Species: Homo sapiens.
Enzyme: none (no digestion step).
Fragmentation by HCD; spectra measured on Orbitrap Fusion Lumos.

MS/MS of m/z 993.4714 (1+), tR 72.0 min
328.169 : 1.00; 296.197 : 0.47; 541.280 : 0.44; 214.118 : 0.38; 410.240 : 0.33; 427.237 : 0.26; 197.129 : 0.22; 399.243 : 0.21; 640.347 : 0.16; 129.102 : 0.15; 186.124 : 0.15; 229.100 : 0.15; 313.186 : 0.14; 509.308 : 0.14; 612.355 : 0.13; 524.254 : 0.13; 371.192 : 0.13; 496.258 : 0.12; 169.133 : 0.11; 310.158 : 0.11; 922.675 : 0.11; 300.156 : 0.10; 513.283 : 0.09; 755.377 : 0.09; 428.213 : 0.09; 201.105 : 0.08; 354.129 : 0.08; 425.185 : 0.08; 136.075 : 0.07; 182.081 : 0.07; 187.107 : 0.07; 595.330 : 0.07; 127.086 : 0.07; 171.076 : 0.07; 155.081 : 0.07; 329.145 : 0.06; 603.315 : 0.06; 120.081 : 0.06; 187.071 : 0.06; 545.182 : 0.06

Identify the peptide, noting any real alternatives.
MPVVNVDGY
Confidence in the match: 99%
Not ruled out: -

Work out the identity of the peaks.
* 136.075 = immonium Y
* 182.081 = y1+
* 201.105 = a2+
* 229.100 = b2+
* 296.197 = internal PVV
* 313.186 = internal VVN
* 328.169 = b3+
* 329.145 = internal NVD
* 354.129 = y3+
* 399.243 = a4+
* 410.240 = internal PVVN
* 427.237 = b4+
* 428.213 = internal VNVD
* 509.308 = internal PVVNV
* 513.283 = a5+
* 524.254 = b5-NH3+
* 541.280 = b5+
* 612.355 = a6+
* 640.347 = b6+
* 755.377 = b7+

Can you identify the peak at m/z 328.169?
m/z 328.169: b3+, the first 3 residues (MPV), charge 1+.

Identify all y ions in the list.
y1 and y3.

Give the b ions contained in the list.
b2, b3, b4, b5, b6 and b7.

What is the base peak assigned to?
That peak, m/z 328.169, is b3+: the first 3 residues (MPV), charge 1+.